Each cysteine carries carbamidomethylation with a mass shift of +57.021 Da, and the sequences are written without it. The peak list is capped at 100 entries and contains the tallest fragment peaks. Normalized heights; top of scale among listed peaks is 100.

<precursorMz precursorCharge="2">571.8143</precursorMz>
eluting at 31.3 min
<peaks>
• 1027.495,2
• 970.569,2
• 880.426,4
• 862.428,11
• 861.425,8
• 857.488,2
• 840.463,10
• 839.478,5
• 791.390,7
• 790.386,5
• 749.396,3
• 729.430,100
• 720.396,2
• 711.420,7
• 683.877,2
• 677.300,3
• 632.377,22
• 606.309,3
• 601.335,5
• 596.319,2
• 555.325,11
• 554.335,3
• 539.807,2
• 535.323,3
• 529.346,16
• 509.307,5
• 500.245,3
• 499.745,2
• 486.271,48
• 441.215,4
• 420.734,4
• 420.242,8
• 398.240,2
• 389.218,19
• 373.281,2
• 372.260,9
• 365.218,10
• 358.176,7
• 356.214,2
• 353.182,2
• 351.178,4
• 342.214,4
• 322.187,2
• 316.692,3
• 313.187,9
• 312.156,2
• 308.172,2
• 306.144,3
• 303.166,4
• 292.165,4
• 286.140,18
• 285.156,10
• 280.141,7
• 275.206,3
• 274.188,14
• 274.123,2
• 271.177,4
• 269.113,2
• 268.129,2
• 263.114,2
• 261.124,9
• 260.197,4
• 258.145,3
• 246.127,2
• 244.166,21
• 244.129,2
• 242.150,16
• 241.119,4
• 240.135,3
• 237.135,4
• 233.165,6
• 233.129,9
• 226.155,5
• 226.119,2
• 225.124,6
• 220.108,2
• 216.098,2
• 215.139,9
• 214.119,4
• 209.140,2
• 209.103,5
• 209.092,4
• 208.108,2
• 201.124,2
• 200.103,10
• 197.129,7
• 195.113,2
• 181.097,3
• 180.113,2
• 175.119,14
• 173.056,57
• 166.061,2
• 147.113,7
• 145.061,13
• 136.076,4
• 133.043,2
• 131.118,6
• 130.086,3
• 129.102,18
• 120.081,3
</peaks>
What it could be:
1) [+43.0058]-EIQPPYKPK (almost certain)
Modified residues: carbamylation on the N-terminus
Formula: C53H83N13O15
Theoretical neutral mass: 1141.6132 Da
Precursor error: +0.8 ppm
Cleavages seen: 8 of 8
Protein match: Protein kinase C beta type (PRKCB, P05771)
Taxon: Homo sapiens
Observed mass: 1141.614 Da
Peak labels: 129.102 -> y1-18 | 130.086 -> y1-17 | 136.076 -> imm(Y) | 145.061 -> a1 | 147.113 -> y1 | 173.056 -> b1 | 226.155 -> y2-18 | 244.166 -> y2 | 258.145 -> a2 | 268.129 -> b2-18 | 286.140 -> b2 | 316.692 -> y5^2 | 358.176 -> int(PPY) | 365.218 -> y6^2 | 372.260 -> y3 | 389.218 -> int(PYK) | 420.734 -> y7-17^2 | 486.271 -> int(PPYK) | 535.323 -> y4 | 632.377 -> y5 | 729.430 -> y6 | 840.463 -> y7-17 | 857.488 -> y7 | 970.569 -> y8

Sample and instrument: The biological source of the sample is Homo sapiens. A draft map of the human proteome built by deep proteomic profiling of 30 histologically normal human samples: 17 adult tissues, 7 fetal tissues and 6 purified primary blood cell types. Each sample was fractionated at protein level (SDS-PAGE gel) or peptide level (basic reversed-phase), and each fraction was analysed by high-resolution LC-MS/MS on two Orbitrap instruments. Experimental condition: clinical group: histologically normal; time: adult; material: CD4+ T cells; extract: basic reversed-phase peptide fractionation; method: basic reversed-phase fractionation, LTQ Orbitrap Elite; fraction: 19. The peptides come from proteins digested with trypsin. Fragmentation was done with HCD.